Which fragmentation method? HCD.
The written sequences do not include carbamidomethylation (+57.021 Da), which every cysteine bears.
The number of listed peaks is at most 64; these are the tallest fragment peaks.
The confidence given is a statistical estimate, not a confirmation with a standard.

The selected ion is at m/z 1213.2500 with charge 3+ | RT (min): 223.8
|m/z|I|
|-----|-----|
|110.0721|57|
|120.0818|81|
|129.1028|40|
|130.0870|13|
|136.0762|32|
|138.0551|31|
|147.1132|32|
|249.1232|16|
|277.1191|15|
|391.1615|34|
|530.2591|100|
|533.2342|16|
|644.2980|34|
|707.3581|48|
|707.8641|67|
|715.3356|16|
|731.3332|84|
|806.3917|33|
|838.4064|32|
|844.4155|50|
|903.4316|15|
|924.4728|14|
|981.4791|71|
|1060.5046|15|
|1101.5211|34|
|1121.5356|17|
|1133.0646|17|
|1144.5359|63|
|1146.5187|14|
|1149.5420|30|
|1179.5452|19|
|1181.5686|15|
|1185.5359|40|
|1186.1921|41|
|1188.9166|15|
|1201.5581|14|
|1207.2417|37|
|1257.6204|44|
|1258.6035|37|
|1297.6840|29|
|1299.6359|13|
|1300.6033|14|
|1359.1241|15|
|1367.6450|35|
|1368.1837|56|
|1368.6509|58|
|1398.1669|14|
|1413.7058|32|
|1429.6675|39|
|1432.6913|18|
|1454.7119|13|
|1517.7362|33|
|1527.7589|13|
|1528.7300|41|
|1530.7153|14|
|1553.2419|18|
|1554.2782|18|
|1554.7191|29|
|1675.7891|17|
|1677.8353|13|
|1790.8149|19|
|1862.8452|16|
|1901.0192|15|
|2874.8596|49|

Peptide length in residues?
Length: 34 residues.

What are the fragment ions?
m/z 147.1132: y1
m/z 530.2591: y5
m/z 644.2980: y6
m/z 731.3332: y7
m/z 844.4155: y8
m/z 981.4791: y9
m/z 1144.5359: y10
m/z 1257.6204: y11
m/z 1413.7058: y13
m/z 707.3581: y13 2+
m/z 1675.7891: y15
m/z 838.4064: y15 2+
m/z 1790.8149: y16
m/z 1367.6450: y25 2+
m/z 1517.7362: y28 2+
m/z 1553.2419: y29 2+
m/z 277.1191: b2
m/z 391.1615: b3
m/z 533.2342: b5
m/z 1201.5581: b12
m/z 1300.6033: b13
m/z 1429.6675: b14
m/z 715.3356: b14 2+
m/z 1528.7300: b15
m/z 1554.7191: b29 2+
m/z 129.1028: y1-H2O
m/z 130.0870: y1-NH3
m/z 1359.1241: y25-NH3 2+
m/z 806.3917: b16-H2O 2+
m/z 249.1232: a2
m/z 1207.2417: precursor-H2O 3+
m/z 110.0721: immonium H
m/z 120.0818: immonium F
m/z 136.0762: immonium Y
m/z 707.8641: y13 2+ iso1

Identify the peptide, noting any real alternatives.
FENAAAGN[+0.9840]KPEAVEVTFADFDGVLYHISNPNGDK [90%]

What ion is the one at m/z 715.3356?
The peak at m/z 715.3356 belongs to b14 2+, i.e. the first 14 residues (FENAAAGNKPEAVE), charge 2+.

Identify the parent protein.
Actin-related protein 2/3 complex subunit 2 (ARPC2, O15144), residues 19 to 52.